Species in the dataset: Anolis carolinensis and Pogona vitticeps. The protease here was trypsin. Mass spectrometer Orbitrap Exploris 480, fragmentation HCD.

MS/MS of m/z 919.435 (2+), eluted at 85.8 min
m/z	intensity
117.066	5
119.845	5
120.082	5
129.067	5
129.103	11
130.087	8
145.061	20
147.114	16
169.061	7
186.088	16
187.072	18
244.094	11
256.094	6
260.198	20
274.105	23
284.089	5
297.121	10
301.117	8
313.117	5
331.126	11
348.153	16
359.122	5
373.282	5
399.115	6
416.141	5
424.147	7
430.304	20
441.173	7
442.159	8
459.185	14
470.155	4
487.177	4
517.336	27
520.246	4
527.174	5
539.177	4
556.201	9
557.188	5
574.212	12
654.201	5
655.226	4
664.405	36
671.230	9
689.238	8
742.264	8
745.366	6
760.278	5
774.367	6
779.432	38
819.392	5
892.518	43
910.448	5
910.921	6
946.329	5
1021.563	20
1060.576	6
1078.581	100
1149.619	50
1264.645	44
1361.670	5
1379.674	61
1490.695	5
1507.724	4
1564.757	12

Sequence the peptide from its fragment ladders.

The precursor m/z of 919.435 at charge 2+ translates to a neutral mass of 1836.855 Da.

Reading from the C-terminal end, the y series starts at water plus a proton (19.018):
y1 147.114: +128.096 = K
y2 260.198: +113.084 = L/I
y3 373.282: +113.084 = L/I
y4 430.304: +57.022 = G
y5 517.336: +87.032 = S
y6 664.405: +147.069 = F
y7 779.432: +115.027 = D
y8 892.518: +113.086 = L/I
y9 1021.563: +129.045 = E
y10 1078.581: +57.018 = G
y11 1149.619: +71.038 = A
y12 1264.645: +115.026 = D
y13 1379.674: +115.029 = D
y14 1507.724: +128.050 = Q
y15 1564.757: +57.033 = G
Difference between MH+ and the last y ion: 273.11 = a gap that may be C(+57.02) + L/I, or S + W (this step gives no order)

From a start of one proton (1.007), the b ions read from the N-terminal end:
b2 145.061: +144.054 = a gap that may be G + S (this step gives no order)
b3 274.105: +129.044 = E
b4 331.126: +57.021 = G
b5 459.185: +128.059 = Q
b6 574.212: +115.027 = D
b7 689.238: +115.026 = D
b8 760.278: +71.040 = A

These singly charged ions give only part of the sequence: [144.054 Da]EGQDDAGELDFSGLLK. Leu and Ile weigh the same, so both are written L.

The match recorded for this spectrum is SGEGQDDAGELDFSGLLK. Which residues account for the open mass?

144.054 = SG (calculated 144.053)
Total: 1836.838 Da calculated, 1836.855 Da from the precursor.

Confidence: confident, 99%
Assignments: a2 117.066 | imm(F) 120.082 | internal AG 129.067 | y1-H2O 129.103 | y1-NH3 130.087 | b2 145.061 | y1 147.114 | internal GE-H2O 169.061 | internal GQ 186.088 | internal GE 187.072 | internal QD 244.094 | b3-H2O 256.094 | y2 260.198 | b3 274.105 | internal GQD 301.117 | b4-H2O 313.117 | b4 331.126 | internal QDD 359.122 | y3 373.282 | internal GQDD 416.141 | y4 430.304 | b5-H2O 441.173 | b5-NH3 442.159 | b5 459.185 | y5 517.336 | b6-H2O 556.201 | b6-NH3 557.188 | b6 574.212 | y6 664.405 | b7-H2O 671.230 | b7 689.238 | b8-H2O 742.264 | y14-H2O++ 745.366 | b8 760.278 | y15-NH3++ 774.367 | y7 779.432 | y8 892.518 | prec-NH3++ 910.921 | y9 1021.563 | y10-H2O 1060.576 | y10 1078.581 | y11 1149.619 | y12 1264.645 | y13-H2O 1361.670 | y13 1379.674 | y14-NH3 1490.695 | y14 1507.724 | y15 1564.757